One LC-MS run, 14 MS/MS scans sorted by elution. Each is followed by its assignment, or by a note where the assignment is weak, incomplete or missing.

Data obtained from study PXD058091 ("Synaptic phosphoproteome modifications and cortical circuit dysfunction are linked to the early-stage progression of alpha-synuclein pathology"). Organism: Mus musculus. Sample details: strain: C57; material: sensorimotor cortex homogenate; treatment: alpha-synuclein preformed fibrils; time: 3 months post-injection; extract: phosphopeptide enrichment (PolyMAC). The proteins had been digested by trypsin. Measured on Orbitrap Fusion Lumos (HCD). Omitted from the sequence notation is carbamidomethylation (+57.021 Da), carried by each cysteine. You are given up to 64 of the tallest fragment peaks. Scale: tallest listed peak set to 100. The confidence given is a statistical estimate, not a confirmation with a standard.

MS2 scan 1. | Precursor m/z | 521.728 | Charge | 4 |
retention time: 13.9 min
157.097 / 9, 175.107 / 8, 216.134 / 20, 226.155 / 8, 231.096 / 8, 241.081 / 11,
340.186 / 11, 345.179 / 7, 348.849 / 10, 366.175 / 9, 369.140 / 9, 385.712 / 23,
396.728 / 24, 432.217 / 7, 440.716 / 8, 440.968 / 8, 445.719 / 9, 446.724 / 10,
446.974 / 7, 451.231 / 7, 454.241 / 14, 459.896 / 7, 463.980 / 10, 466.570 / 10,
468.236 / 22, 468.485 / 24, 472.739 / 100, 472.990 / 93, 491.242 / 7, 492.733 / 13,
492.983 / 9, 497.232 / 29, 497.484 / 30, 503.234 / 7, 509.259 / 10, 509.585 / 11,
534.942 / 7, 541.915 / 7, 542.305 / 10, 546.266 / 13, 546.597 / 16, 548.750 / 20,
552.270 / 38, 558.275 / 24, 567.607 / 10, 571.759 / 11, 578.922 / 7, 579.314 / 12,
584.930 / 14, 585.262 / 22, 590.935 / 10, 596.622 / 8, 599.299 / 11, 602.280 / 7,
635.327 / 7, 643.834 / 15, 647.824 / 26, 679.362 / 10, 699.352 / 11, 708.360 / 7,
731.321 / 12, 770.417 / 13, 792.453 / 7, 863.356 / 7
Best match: SKEEQELHDIHS[Phospho]TRS[Phospho]K [about even]; or SKEEQELHDIHS[Phospho]T[Phospho]RSK [less likely]; or SKEEQELHDIHST[Phospho]RS[Phospho]K [less likely]
Too few site-determining ions to place the modification firmly.
Protein's organism: Mus musculus
Fragment matches, taking the likeliest candidate: 216.134 -> b2 | 345.179 -> b3 | 366.175 -> b9³⁺ | 445.719 -> y7-H3PO4²⁺ | 491.242 -> b8²⁺ | 497.232 -> precursor-H3PO4⁴⁺ | 497.484 -> precursor-H3PO4⁴⁺ M+1 | 503.234 -> y8-H3PO4²⁺ | 548.750 -> b9²⁺ | 571.759 -> y9-H3PO4²⁺ | 585.262 -> b5-NH3 | 590.935 -> b14³⁺ | 602.280 -> b5 | 731.321 -> b6

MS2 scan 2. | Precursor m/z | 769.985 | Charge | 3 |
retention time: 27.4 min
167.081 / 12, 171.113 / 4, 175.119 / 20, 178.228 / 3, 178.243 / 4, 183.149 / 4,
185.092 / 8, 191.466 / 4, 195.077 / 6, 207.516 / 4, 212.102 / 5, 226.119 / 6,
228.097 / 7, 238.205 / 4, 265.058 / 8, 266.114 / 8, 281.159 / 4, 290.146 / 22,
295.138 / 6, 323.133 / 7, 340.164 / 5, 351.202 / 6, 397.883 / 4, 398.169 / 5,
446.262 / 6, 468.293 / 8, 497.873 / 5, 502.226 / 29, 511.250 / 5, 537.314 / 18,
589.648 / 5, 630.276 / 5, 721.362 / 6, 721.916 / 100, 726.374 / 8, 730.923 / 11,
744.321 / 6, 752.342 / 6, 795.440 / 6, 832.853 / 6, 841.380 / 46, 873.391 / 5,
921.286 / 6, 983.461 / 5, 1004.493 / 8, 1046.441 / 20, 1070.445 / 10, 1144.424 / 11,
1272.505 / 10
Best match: GSTTSIPS[Phospho]PQSDGGDPNQPDDR [about even]; or GSTTS[Phospho]IPSPQSDGGDPNQPDDR [less likely]; or GS[Phospho]TTSIPSPQSDGGDPNQPDDR [less likely]; or GSTT[Phospho]SIPSPQSDGGDPNQPDDR [less likely]
Too few site-determining ions to place the modification firmly.
Protein's organism: Mus musculus
Fragment matches, taking the likeliest candidate: 175.119 -> y1 | 228.097 -> b3-H2O | 290.146 -> y2 | 502.226 -> y4 | 630.276 -> y5 | 744.321 -> y6 | 841.380 -> y7 | 1070.445 -> y10 | 1272.505 -> y12

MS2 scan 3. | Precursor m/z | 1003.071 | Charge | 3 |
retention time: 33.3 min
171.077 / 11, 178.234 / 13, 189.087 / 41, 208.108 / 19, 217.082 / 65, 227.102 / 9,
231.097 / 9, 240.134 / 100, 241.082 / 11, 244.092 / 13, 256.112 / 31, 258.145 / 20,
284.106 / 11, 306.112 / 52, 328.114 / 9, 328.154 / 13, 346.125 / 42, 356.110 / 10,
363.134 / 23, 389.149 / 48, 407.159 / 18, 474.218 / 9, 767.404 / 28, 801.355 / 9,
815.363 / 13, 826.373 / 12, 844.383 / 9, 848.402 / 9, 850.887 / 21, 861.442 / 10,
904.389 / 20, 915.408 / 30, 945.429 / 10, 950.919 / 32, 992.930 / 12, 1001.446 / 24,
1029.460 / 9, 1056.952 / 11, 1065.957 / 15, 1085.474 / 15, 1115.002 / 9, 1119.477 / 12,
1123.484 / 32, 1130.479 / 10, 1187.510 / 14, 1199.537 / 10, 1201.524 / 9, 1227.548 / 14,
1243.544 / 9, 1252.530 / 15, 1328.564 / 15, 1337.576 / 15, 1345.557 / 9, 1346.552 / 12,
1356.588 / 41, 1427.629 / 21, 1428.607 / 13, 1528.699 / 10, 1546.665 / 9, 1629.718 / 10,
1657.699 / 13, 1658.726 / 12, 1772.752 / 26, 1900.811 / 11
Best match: SEEKPETVEEEDRAAEATEDQETS[Phospho]MS [highly likely]; or SEEKPETVEEEDRAAEATEDQET[Phospho]SMS [less likely]
Too few site-determining ions to place the modification firmly.
PTMs: phosphorylation on S24; Formula: C115H184N31O59PS; Theoretical neutral mass: 3006.1809 Da; Protein's organism: Mus musculus
Fragment matches, taking the likeliest candidate: 189.087 -> a2 | 217.082 -> b2 | 227.102 -> internal PE | 231.097 -> internal ET | 240.134 -> internal EK-H2O | 244.092 -> internal DQ | 258.145 -> internal EK | 306.112 -> y3-H3PO4 | 328.114 -> b3-H2O | 346.125 -> b3 | 407.159 -> y4-H3PO4 | 474.218 -> b4 | 801.355 -> b7 | 815.363 -> b14²⁺ | 850.887 -> b15²⁺ | 915.408 -> b16²⁺ | 950.919 -> b17²⁺ | 992.930 -> b18-NH3²⁺ | 1001.446 -> b18²⁺ | 1029.460 -> b9 | 1056.952 -> b19-H2O²⁺ | 1065.957 -> b19²⁺ | 1123.484 -> b20²⁺ | 1187.510 -> b21²⁺ | 1243.544 -> b22-NH3²⁺ | 1629.718 -> b14 | 1900.811 -> b17

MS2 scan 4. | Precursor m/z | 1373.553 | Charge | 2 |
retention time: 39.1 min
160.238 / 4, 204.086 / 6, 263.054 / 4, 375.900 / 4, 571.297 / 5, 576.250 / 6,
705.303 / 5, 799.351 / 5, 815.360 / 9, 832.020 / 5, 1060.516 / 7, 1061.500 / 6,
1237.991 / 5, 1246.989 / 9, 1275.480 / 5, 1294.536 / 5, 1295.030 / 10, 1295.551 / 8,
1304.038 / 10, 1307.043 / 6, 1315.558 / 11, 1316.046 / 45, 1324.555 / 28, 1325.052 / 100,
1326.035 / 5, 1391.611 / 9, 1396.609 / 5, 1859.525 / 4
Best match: EREREDES[Phospho]EDESDILEESPCGR [more likely than not]; or EREREDESEDES[Phospho]DILEESPCGR [less likely]
Too few site-determining ions to place the modification firmly.
Protein's organism: Mus musculus
Fragment matches, taking the likeliest candidate: 571.297 -> b4 | 576.250 -> y5 | 705.303 -> y6 | 815.360 -> b6 | 1060.516 -> y9 | 1324.555 -> precursor-H3PO4²⁺ | 1391.611 -> y12

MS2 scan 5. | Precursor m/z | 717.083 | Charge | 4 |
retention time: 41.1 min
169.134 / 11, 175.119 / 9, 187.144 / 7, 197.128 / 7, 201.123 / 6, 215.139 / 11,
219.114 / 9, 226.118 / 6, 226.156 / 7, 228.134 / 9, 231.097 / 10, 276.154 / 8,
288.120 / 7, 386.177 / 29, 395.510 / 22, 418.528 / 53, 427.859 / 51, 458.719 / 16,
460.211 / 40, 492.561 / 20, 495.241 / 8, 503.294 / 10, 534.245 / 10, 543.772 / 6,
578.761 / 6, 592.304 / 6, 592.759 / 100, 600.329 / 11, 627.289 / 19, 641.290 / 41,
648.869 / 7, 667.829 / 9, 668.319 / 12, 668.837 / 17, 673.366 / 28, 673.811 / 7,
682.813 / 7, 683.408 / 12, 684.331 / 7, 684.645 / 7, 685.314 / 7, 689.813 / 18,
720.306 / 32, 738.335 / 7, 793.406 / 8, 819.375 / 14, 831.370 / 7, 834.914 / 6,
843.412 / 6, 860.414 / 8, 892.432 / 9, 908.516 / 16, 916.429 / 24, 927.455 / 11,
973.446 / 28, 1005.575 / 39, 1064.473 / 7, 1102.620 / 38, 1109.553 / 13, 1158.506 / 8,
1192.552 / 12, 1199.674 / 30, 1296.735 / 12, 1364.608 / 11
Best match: LTVENS[Phospho]PKQETGITEGQGPVGEEEEK [more likely than not]; or LTVENSPKQET[Phospho]GITEGQGPVGEEEEK [less likely]
Too few site-determining ions to place the modification firmly.
Fragment matches, taking the likeliest candidate: 187.144 -> a2 | 197.128 -> b2-H2O | 215.139 -> b2 | 276.154 -> y2 | 458.719 -> y8²⁺ | 534.245 -> y4 | 673.811 -> b12-H2O²⁺ | 682.813 -> b12²⁺ | 720.306 -> y6 | 819.375 -> y7 | 916.429 -> y8 | 973.446 -> y9 | 1364.608 -> b12

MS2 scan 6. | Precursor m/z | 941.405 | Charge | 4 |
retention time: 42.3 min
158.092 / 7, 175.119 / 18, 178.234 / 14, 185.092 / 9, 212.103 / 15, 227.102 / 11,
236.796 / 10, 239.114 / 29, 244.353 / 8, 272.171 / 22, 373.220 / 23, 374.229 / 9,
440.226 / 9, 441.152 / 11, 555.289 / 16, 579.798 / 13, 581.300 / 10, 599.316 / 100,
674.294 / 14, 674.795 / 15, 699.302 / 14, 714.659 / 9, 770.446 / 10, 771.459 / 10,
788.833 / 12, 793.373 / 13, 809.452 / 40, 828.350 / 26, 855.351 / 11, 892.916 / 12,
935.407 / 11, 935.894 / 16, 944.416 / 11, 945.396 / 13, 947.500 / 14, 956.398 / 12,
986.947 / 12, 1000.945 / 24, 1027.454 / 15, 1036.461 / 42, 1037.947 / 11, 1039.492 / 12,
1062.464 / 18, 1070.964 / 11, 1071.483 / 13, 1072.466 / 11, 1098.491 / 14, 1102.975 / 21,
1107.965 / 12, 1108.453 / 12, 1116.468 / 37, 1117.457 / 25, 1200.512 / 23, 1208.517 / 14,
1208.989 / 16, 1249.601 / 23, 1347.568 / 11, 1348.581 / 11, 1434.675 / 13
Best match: HTSSSGAAEGASCSERPAGSLACPSPNCS[Phospho]PLPETPR [highly likely]
PTMs: phosphorylation on S29; Formula: C147H237N48O60PS3; Theoretical neutral mass: 3761.5869 Da; Protein's organism: Mus musculus
Fragment matches: 158.092 -> y1-NH3 | 175.119 -> y1 | 185.092 -> internal PS | 212.103 -> internal PN | 227.102 -> internal PE | 239.114 -> b2 | 272.171 -> y2 | 373.220 -> y3 | 581.300 -> y5-H2O | 599.316 -> y5 | 674.294 -> y11²⁺ | 674.795 -> y11²⁺ M+1 | 699.302 -> b8 | 809.452 -> y7 | 828.350 -> b9 | 935.894 -> b20-NH3²⁺ | 956.398 -> b11 | 1000.945 -> b21²⁺ | 1027.454 -> b22-H2O²⁺ | 1036.461 -> b22²⁺ | 1107.965 -> b23-NH3²⁺ | 1116.468 -> b23²⁺ | 1208.517 -> b25²⁺ | 1249.601 -> y11-H3PO4 | 1347.568 -> y11 | 1348.581 -> y11 M+1

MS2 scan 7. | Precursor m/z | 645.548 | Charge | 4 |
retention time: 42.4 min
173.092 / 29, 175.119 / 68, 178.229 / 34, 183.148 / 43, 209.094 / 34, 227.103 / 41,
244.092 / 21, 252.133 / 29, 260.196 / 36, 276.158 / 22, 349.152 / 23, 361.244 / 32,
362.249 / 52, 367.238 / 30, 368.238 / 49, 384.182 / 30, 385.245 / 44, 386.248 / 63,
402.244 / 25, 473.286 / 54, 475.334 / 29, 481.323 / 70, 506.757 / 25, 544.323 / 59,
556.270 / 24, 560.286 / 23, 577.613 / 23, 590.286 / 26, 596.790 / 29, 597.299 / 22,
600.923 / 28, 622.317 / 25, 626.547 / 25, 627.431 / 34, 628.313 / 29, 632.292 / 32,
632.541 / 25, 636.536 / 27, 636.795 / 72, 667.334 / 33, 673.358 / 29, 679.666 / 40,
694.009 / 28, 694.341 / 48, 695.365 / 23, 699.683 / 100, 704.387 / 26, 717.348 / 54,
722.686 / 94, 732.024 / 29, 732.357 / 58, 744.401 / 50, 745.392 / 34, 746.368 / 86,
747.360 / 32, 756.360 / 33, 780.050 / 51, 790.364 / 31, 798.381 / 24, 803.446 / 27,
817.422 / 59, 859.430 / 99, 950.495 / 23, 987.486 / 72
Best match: [Acetyl]-TTAS[Phospho]PSQVRQNYHQDAEAAINR [about even]; or [Acetyl]-TT[Phospho]ASPSQVRQNYHQDAEAAINR [less likely]; or [Acetyl]-TTASPS[Phospho]QVRQNYHQDAEAAINR [less likely]; or [Acetyl]-TTASPSQVRQNY[Phospho]HQDAEAAINR [less likely]
Too few site-determining ions to place the modification firmly.
Fragment matches, taking the likeliest candidate: 175.119 -> y1 | 227.103 -> b2-H2O | 402.244 -> y3 | 473.286 -> y4 | 544.323 -> y5 | 667.334 -> y17³⁺ | 673.358 -> y6 | 699.683 -> y18³⁺ | 744.401 -> y7 | 756.360 -> y13-H2O²⁺ | 859.430 -> y8 | 987.486 -> y9

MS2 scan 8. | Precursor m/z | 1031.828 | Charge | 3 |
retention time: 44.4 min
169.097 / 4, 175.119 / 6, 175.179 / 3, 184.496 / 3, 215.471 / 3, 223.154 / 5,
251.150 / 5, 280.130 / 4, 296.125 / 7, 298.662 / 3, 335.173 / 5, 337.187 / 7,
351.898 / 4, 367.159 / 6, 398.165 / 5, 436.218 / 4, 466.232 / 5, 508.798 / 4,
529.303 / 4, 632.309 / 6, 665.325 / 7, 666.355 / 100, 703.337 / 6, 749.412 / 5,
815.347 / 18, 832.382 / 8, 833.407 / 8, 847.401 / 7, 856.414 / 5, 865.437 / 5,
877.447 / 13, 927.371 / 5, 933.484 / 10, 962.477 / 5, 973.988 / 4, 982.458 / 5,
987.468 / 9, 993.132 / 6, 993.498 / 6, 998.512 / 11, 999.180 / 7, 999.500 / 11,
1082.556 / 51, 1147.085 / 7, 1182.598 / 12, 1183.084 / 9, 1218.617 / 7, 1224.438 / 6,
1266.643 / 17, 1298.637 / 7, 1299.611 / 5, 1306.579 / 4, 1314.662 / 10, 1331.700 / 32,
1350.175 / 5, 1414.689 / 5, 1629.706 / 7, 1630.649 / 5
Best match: APES[Phospho]PPAAEPAPAVGPAGDPCPPRQPQPVR [highly likely]
PTMs: phosphorylation on S4; Formula: C131H206N39O44PS; Theoretical neutral mass: 3092.4539 Da; Protein's organism: Mus musculus
Fragment matches: 169.097 -> b2 | 175.119 -> y1 | 280.130 -> b3-H2O | 337.187 -> internal PPAA | 367.159 -> b4-H3PO4 | 466.232 -> internal PPAAE | 529.303 -> y9-NH3²⁺ | 632.309 -> b7-H3PO4 | 666.355 -> y11²⁺ | 703.337 -> b8-H3PO4 | 832.382 -> b9-H3PO4 | 856.414 -> y16-NH3²⁺ | 998.512 -> y19²⁺ | 1082.556 -> y21²⁺ | 1147.085 -> y22²⁺ | 1182.598 -> y23²⁺ | 1266.643 -> y25²⁺ | 1331.700 -> y11

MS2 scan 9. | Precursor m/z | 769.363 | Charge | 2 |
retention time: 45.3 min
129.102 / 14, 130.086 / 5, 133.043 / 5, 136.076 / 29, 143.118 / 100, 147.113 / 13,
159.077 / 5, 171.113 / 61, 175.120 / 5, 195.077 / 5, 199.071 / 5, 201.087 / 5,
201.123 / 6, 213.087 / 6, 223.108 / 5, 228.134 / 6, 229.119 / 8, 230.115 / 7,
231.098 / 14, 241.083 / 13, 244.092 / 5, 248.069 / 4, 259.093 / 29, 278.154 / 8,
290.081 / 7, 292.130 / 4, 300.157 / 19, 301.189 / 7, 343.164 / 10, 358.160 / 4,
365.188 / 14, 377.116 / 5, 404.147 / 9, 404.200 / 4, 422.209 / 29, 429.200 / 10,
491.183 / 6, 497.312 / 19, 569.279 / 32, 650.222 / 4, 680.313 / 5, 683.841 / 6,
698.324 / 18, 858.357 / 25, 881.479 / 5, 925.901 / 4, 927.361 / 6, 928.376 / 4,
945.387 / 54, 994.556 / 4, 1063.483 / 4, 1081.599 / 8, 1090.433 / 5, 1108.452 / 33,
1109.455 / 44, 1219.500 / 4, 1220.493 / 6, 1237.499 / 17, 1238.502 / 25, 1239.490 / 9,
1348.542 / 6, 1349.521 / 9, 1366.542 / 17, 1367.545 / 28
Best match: SAAESIS[Phospho]ESVPVGPK [about even]; or SAAESISES[Phospho]VPVGPK [less likely]; or SAAES[Phospho]ISESVPVGPK [less likely]
Too few site-determining ions to place the modification firmly.
Protein's organism: Mus musculus
Fragment matches, taking the likeliest candidate: 129.102 -> y1-H2O | 130.086 -> y1-NH3 | 147.113 -> y1 | 159.077 -> b2 | 230.115 -> b3 | 301.189 -> y3 | 497.312 -> y5 | 881.479 -> y9-H3PO4 | 994.556 -> y10-H3PO4 | 1081.599 -> y11-H3PO4

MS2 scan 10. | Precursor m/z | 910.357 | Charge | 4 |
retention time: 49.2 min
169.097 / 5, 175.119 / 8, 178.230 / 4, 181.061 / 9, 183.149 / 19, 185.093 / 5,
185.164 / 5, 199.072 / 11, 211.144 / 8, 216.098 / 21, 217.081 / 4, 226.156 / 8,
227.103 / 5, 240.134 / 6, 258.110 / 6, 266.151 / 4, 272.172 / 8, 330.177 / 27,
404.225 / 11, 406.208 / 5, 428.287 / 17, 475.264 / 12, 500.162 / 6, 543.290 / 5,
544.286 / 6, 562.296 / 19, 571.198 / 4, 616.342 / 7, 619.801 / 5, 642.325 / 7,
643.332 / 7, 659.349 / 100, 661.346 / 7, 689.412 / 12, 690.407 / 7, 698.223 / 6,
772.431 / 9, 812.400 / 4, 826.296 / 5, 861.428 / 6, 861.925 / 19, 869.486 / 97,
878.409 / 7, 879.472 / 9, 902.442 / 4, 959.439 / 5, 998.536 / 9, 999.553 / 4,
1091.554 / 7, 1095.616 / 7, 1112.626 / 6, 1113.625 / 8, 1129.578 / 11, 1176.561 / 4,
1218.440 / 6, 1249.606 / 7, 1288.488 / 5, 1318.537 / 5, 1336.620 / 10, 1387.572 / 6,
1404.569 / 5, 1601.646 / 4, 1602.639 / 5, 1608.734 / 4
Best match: SQSELDDQHDYDS[Phospho]VAS[Phospho]DEDTDQEPLPSAGATR [less likely]; or SQS[Phospho]ELDDQHDYDSVAS[Phospho]DEDTDQEPLPSAGATR [less likely]; or SQSELDDQHDYDS[Phospho]VASDEDT[Phospho]DQEPLPSAGATR [less likely]; or SQS[Phospho]ELDDQHDYDS[Phospho]VASDEDTDQEPLPSAGATR [less likely]
Too few site-determining ions to place the modification firmly.
Fragment matches, taking the likeliest candidate: 175.119 -> y1 | 183.149 -> internal PL-CO | 185.093 -> internal PS | 199.072 -> b2-NH3 | 211.144 -> internal PL | 216.098 -> b2 | 217.081 -> internal SE | 227.103 -> internal EP | 258.110 -> internal QE | 330.177 -> y7²⁺ | 404.225 -> y4 | 475.264 -> y5 | 544.286 -> y6-H2O | 562.296 -> y6 | 642.325 -> y7-NH3 | 659.349 -> y7 | 772.431 -> y8 | 869.486 -> y9 | 998.536 -> y10 | 1601.646 -> b14-H3PO4 | 1602.639 -> b14-H3PO4 M+1

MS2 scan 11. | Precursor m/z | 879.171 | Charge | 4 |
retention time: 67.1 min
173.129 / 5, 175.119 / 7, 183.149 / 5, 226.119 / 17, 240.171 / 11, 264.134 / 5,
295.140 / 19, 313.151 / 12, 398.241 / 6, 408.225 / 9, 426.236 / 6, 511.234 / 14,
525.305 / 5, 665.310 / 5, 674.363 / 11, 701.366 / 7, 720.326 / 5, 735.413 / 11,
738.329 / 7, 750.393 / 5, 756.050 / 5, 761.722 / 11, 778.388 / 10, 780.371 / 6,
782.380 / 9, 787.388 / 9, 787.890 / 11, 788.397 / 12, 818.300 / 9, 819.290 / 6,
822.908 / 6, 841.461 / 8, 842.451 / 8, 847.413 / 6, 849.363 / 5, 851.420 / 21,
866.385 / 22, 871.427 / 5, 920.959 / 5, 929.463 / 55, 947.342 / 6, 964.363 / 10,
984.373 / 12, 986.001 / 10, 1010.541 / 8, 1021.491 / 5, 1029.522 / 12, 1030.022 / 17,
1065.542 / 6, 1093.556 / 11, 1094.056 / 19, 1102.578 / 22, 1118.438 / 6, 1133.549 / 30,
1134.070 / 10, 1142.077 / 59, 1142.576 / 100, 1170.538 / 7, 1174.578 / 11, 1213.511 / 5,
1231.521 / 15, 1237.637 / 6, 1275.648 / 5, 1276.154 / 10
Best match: QSGT[Phospho]PPGMGAPGIPGASIVGGAGGREPSTTSGGGQLNR [about even]; or QS[Phospho]GTPPGMGAPGIPGASIVGGAGGREPSTTSGGGQLNR [less likely]
Too few site-determining ions to place the modification firmly.
Protein's organism: Mus musculus
Fragment matches, taking the likeliest candidate: 175.119 -> y1 | 226.119 -> internal GAP | 313.151 -> internal PGAS | 426.236 -> internal PGASI | 511.234 -> internal PPGMGA | 525.305 -> internal PGASIV | 701.366 -> y7 | 738.329 -> b8-H3PO4 | 761.722 -> y25³⁺ | 778.388 -> y16-H2O²⁺ | 787.388 -> y16²⁺ | 787.890 -> y16²⁺ M+1 | 788.397 -> y8 | 818.300 -> b8-H2O | 822.908 -> y17²⁺ | 851.420 -> y18²⁺ | 866.385 -> b10-H3PO4 | 871.427 -> y9-H2O | 920.959 -> y20-NH3²⁺ | 929.463 -> y20²⁺ | 947.342 -> b10-NH3 | 964.363 -> b10 | 986.001 -> y21²⁺ | 1029.522 -> y22²⁺ | 1030.022 -> y22²⁺ M+1 | 1093.556 -> y24²⁺ | 1094.056 -> y24²⁺ M+1 | 1118.438 -> b12 | 1133.549 -> b13-H3PO4 | 1142.077 -> y25²⁺ | 1142.576 -> y25²⁺ M+1 | 1170.538 -> b26²⁺ | 1174.578 -> y12 | 1213.511 -> b13-H2O | 1231.521 -> b13 | 1275.648 -> y28²⁺ | 1276.154 -> y28²⁺ M+1

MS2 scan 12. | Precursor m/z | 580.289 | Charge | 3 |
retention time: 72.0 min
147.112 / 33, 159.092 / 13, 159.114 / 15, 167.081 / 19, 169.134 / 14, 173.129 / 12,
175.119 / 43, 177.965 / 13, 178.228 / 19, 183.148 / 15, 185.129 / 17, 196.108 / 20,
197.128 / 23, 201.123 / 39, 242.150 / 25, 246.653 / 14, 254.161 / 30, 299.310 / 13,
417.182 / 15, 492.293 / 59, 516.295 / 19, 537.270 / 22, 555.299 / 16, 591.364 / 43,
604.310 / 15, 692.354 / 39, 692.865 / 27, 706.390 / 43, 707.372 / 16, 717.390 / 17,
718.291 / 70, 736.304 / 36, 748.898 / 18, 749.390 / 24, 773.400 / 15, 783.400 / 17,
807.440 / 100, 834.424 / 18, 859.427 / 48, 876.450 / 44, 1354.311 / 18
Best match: RPS[Phospho]VDTPVTDVGFLR [more likely than not]; or RPSVDT[Phospho]PVTDVGFLR [less likely]
Too few site-determining ions to place the modification firmly.
Protein's organism: Mus musculus
Fragment matches, taking the likeliest candidate: 169.134 -> internal PV-CO | 173.129 -> internal VT-CO | 175.119 -> y1 | 197.128 -> internal PV | 201.123 -> internal VT | 246.653 -> y4²⁺ | 254.161 -> b2 | 417.182 -> b7²⁺ | 492.293 -> y4 | 537.270 -> b5-H3PO4 | 591.364 -> y5 | 706.390 -> y6 | 718.291 -> b6-H2O | 736.304 -> b6 | 807.440 -> y7

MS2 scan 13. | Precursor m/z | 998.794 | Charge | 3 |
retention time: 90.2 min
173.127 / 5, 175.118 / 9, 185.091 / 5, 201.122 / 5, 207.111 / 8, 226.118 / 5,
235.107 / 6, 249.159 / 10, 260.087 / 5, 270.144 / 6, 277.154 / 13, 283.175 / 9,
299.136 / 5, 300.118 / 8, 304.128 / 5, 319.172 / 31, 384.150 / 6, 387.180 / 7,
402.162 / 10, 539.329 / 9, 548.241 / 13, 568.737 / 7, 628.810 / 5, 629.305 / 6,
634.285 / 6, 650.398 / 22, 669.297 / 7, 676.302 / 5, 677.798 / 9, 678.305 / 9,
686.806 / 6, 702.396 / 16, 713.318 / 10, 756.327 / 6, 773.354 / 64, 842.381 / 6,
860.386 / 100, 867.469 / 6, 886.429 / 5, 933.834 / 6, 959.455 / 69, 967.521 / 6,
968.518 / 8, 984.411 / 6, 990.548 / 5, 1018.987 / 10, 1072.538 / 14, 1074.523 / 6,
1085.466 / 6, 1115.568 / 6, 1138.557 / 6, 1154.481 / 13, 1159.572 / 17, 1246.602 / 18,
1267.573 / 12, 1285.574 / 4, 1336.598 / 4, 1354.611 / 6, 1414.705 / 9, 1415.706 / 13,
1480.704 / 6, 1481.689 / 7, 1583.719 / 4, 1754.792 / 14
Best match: IYIDS[Phospho]PTNTSISAASFSSLVSPQGGDGSR [highly likely]; or IYIDSPT[Phospho]NTSISAASFSSLVSPQGGDGSR [less likely]
Too few site-determining ions to place the modification firmly.
PTMs: phosphorylation on S5; Formula: C124H197N34O50P; Theoretical neutral mass: 2993.3655 Da; Protein's organism: Mus musculus
Fragment matches, taking the likeliest candidate: 173.127 -> internal SI-CO | 175.118 -> y1 | 185.091 -> internal SP | 201.122 -> internal SI | 207.111 -> internal SF-CO | 226.118 -> internal PQ | 235.107 -> internal SF | 249.159 -> a2 | 277.154 -> b2 | 319.172 -> y3 | 387.180 -> y8²⁺ | 548.241 -> y6 | 676.302 -> y7 | 756.327 -> y8-NH3 | 773.354 -> y8 | 842.381 -> y9-H2O | 860.386 -> y9 | 886.429 -> b8-H3PO4 | 959.455 -> y10 | 984.411 -> b8 | 1072.538 -> y11 | 1085.466 -> b9 | 1154.481 -> b10-H2O | 1159.572 -> y12 | 1246.602 -> y13 | 1267.573 -> b11-H2O | 1285.574 -> b11 | 1480.704 -> y15
Likely also present: SGDAAIVDMVPGKPMCVESFSDYPPLGR (3+, m/z 999.14): 260.087 -> b3 | 402.162 -> b5 | 539.329 -> y5 | 702.396 -> y6 | 1138.557 -> y10 | 1754.792 -> y15

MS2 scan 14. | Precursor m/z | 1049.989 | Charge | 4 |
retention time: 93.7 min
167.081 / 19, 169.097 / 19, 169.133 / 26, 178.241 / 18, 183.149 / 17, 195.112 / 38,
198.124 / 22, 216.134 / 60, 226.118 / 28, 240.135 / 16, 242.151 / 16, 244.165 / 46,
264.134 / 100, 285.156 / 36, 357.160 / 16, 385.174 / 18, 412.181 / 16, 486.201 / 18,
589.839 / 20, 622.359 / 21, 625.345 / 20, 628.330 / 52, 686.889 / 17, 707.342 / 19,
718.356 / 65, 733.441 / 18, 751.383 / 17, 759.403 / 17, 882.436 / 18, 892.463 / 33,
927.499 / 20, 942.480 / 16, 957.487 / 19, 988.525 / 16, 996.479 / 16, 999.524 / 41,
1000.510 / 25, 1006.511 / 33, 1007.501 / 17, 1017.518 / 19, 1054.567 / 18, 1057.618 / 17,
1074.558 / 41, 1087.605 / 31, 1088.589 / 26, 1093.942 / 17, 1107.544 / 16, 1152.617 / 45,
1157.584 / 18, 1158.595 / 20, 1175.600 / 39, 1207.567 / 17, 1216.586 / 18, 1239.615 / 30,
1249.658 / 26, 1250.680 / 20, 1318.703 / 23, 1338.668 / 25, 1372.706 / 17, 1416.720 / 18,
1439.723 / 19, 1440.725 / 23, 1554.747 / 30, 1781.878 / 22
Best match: S[Phospho]KSPPPPEEEAKDEEEDQTLVNLDTYTSDLHFQISK [about even]; or SKS[Phospho]PPPPEEEAKDEEEDQTLVNLDTYTSDLHFQISK [less likely]
Too few site-determining ions to place the modification firmly.
Protein's organism: Mus musculus
Fragment matches, taking the likeliest candidate: 198.124 -> b2-H3PO4 | 216.134 -> y2-H2O | 240.135 -> b5-H3PO4²⁺ | 285.156 -> b3-H3PO4 | 622.359 -> y5 | 882.436 -> y15-H2O²⁺ | 988.525 -> y17-H2O²⁺ | 1074.558 -> y9 | 1093.942 -> b19-NH3²⁺ | 1157.584 -> y10-H2O | 1158.595 -> y10-NH3 | 1175.600 -> y10 | 1207.567 -> y31³⁺ | 1338.668 -> y11 | 1439.723 -> y12 | 1440.725 -> y12 M+1 | 1554.747 -> y13 | 1781.878 -> y15